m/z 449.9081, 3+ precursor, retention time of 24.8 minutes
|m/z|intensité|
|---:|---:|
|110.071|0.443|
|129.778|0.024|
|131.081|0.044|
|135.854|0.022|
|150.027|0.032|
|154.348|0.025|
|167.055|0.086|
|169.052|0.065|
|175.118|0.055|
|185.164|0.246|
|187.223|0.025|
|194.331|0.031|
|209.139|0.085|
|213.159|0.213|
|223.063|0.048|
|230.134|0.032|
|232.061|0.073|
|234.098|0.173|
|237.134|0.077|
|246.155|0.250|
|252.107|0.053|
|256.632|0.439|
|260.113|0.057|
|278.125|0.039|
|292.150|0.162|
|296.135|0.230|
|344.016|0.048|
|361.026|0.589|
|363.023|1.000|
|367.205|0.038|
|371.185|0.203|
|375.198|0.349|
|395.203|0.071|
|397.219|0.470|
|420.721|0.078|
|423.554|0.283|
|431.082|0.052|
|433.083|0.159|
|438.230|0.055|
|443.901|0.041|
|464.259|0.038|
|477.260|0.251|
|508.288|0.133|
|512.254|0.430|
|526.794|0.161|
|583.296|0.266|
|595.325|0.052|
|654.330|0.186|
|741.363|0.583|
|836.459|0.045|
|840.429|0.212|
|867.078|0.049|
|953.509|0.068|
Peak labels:
- y1 +R, 175.118
- y2 +A, 246.155
- y3 +E, 375.198
- y4 +H, 512.254
- y4++, 256.632
- y5 +A, 583.296
- y5++, 292.150
- y6 +A, 654.330
- y7 +S, 741.363
- y7++, 371.185
- y8 +V, 840.429
- y8++, 420.721
- y9 +L, 953.509
- y9++, 477.260
- y10++ +V, 526.794
- y11++ +H, 595.325
- y11+++, 397.219
- b3 +GTH, 296.135
- b4 +V, 395.203
- b5 +L, 508.288
- b9, 836.459
- b3-H2O, 278.125
- a2, 131.081
- p-H2O+++, 443.901
- VL-CO internal, 185.164
- HV-CO internal, 209.139
- VL internal, 213.159
- HV internal, 237.134
- imm. H, 110.071
Putative IDs:
- GTHVLVSAAHEAR: 0.99
Theoretical neutral mass: 1346.7055 Da | Bonds covered: 11 of 12 | Measured neutral mass: 1346.702 Da

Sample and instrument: Taxon: Homo sapiens. Peptides were fragmented with HCD.